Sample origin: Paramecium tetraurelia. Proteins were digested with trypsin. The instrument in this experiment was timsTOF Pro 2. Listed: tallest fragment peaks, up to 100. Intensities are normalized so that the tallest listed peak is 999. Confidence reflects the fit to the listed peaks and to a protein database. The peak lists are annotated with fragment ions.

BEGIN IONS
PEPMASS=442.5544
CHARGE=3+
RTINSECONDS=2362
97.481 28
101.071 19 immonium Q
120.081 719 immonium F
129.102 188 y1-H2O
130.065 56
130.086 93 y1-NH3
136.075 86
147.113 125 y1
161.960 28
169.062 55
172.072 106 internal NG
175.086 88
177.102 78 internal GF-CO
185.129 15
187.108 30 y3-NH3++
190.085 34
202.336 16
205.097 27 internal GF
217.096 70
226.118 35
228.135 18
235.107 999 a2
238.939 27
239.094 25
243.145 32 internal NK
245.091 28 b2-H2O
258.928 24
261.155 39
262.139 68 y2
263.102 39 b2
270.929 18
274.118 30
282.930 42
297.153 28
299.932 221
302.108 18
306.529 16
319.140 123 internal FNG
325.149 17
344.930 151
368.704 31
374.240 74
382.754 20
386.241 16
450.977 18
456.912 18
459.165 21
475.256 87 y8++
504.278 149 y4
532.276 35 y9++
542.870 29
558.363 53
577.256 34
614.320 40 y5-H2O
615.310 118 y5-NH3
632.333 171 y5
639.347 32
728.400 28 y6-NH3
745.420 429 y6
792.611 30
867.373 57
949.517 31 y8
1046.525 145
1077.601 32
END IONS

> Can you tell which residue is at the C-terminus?
K (lysine).

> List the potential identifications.
DFNGFLQNKDK (confidence 0.99)

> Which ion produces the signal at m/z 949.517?
The peak at m/z 949.517 is y8: the last 8 residues (GFLQNKDK), charge 1+.